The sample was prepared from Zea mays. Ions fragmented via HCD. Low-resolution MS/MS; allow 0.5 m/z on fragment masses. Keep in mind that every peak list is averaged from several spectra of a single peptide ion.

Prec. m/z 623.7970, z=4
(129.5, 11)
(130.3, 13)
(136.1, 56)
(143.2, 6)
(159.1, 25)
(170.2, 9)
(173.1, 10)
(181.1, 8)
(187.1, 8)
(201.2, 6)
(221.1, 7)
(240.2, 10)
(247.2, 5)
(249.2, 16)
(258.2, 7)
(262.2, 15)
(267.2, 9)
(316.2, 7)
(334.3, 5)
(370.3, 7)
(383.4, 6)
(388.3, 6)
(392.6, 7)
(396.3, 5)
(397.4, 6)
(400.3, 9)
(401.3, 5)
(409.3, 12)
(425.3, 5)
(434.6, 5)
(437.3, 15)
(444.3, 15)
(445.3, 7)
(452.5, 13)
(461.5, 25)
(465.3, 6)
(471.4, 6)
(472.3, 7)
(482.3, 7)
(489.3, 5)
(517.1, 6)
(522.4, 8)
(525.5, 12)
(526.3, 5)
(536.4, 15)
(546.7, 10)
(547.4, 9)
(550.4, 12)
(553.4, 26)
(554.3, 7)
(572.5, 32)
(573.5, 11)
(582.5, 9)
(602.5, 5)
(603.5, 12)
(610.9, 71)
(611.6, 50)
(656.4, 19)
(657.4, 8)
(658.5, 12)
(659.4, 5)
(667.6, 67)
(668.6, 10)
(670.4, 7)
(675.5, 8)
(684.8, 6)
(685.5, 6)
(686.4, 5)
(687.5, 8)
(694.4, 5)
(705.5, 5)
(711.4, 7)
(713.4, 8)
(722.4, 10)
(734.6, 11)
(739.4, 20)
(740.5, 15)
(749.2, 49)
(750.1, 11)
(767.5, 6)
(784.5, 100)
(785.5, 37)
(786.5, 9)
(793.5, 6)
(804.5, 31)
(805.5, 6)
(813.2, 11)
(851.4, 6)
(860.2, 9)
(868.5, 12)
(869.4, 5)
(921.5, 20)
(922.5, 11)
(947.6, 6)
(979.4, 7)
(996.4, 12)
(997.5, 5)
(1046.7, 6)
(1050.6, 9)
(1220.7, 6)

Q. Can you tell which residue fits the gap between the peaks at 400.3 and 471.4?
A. The match is alanine (A): gap 71.1, residue mass 71.0.

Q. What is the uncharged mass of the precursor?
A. Using (m/z − 1.00728) × 4, the mass is 2491.159 Da.

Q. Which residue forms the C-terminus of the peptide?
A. Lysine [K].

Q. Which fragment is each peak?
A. 400.3 y3 +PRK, 471.4 y4 +A, 572.5 y5 +T, 687.5 y6 +D, 784.5 y7 +P, 921.5 y8 +H, 461.5 y8(2+), 1050.6 y9 +E, 582.5 y10(2+) +L, 1220.7 y11 +G, 610.9 y11(2+), 667.6 y12(2+) +L, 749.2 y13(2+) +Y, 813.2 y14(2+) +Q, 262.2 b2 +NM(ox), 425.3 b3 +Y, 482.3 b4 +G, 553.4 b5 +A, 739.4 b6 +W, 868.5 b7 +E, 996.4 b8 +Q, 383.4 y3-NH3, 670.4 y6-NH3, 767.5 y7-NH3, 658.5 y12-H2O(2+), 465.3 b4-NH3, 851.4 b7-NH3, 979.4 b8-NH3, 656.4 b11-H2O(2+), 711.4 a6, 136.1 imm. Y, 159.1 imm. W, 554.3 b5+i, 573.5 y5+i, 785.5 y7+i, 869.4 b7+i, 922.5 y8+i, 997.5 b8+i

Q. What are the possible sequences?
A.
1) NM(ox)YGAWEQYLGLEHPDTAPRK [0.99]

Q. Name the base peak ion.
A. m/z 784.5 is assigned as y7, that is, the last 7 residues (PDTAPRK), charge 1+.

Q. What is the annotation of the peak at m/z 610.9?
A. Peak at m/z 610.9, assigned y11(2+): the last 11 residues (GLEHPDTAPRK), charge 2+.